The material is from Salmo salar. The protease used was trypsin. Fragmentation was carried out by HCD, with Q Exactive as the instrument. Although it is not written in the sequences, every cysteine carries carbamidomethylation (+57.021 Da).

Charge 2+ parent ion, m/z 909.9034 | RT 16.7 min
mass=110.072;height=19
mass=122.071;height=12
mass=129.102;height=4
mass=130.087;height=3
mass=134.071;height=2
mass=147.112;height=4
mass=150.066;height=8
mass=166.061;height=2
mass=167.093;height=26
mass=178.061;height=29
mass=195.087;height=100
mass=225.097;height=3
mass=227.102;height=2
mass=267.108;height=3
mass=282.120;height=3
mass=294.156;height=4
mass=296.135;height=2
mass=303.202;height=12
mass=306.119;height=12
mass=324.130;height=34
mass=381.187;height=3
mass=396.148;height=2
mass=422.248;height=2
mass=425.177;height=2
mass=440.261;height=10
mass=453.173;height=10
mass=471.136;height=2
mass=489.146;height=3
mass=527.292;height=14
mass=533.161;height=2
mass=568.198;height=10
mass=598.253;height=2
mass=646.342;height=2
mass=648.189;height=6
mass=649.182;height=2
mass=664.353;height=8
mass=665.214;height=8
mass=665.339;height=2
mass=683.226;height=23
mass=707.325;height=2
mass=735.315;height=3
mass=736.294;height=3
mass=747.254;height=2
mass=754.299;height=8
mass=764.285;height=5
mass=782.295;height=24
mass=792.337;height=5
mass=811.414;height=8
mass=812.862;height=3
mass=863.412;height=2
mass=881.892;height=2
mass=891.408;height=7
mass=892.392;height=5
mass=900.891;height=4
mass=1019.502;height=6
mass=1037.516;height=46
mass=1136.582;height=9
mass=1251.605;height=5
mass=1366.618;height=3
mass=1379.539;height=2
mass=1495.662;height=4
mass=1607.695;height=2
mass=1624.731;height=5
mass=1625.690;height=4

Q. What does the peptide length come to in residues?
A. 16 residues.

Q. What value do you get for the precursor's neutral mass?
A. The m/z less the proton mass (1.00728), all multiplied by 2, is 1817.792 Da.

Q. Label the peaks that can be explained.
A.
- y1 +K, 147.112
- y3 +GV, 303.202
- y4 +H, 440.261
- y5 +S, 527.292
- y6 +H, 664.353
- y7 +F, 811.414
- y9 +PE, 1037.516
- y10 +V, 1136.582
- y11 +D, 1251.605
- y13 +ED, 1495.662
- y14 +E, 1624.731
- y14++, 812.862
- b2 +GH, 195.087
- b3 +E, 324.130
- b4 +E, 453.173
- b5 +D, 568.198
- b6 +D, 683.226
- b7 +V, 782.295
- b12, 1379.539
- y1-H2O, 129.102
- y1-NH3, 130.087
- y4-H2O, 422.248
- y6-H2O, 646.342
- y9-H2O, 1019.502
- y14-NH3, 1607.695
- b3-H2O, 306.119
- b6-H2O, 665.214
- b7-H2O, 764.285
- a2, 167.093
- a3, 296.135
- a4, 425.177
- a7, 754.299
- precursor-H2O++, 900.891
- int. HS, 225.097
- int. PE, 227.102
- int. HE, 267.108
- int. SHG, 282.120
- int. HGV, 294.156
- int. SHGV, 381.187
- int. HEE, 396.148
- int. EEDD, 489.146
- int. PEFHSH, 735.315
- imm(H), 110.072

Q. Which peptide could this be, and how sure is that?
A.
#1 GHEEDDVPEFHSHGVK | very high, 99%